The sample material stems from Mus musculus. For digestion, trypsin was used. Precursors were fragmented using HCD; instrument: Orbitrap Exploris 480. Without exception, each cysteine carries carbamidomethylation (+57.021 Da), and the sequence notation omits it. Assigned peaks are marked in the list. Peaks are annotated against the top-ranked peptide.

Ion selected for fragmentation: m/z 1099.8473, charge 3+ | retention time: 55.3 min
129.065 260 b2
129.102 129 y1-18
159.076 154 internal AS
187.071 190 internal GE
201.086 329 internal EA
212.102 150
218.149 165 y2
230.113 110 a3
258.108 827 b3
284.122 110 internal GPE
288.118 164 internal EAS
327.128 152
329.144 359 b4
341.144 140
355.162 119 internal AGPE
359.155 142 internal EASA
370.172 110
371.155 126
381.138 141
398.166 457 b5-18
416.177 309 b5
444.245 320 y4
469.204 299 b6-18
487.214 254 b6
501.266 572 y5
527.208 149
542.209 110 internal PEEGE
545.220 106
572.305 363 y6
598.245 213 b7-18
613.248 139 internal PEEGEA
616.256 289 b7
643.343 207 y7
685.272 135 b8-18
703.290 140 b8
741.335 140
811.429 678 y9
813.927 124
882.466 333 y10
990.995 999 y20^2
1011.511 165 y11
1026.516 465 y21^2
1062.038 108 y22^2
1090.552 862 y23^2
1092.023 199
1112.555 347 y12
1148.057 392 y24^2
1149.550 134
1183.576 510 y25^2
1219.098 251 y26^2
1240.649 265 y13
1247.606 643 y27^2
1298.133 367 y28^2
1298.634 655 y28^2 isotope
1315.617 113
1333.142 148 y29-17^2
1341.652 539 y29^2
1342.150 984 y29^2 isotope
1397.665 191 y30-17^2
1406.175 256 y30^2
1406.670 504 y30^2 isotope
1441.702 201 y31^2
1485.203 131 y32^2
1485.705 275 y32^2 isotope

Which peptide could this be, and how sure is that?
{"AGEASAESTGAADGAAPEEGEAKKTEAPAAAGPEAK": "99%"}

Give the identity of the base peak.
m/z 990.995, ion y20^2, the last 20 residues (PEEGEAKKTEAPAAAGPEAK), charge 2+.

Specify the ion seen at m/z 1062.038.
m/z 1062.038, ion y22^2, the last 22 residues (AAPEEGEAKKTEAPAAAGPEAK), charge 2+.

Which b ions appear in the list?
b2, b3, b4, b5, b6, b7 and b8.

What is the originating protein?
Brain acid soluble protein 1 (Basp1, Q91XV3), residues 124 to 159.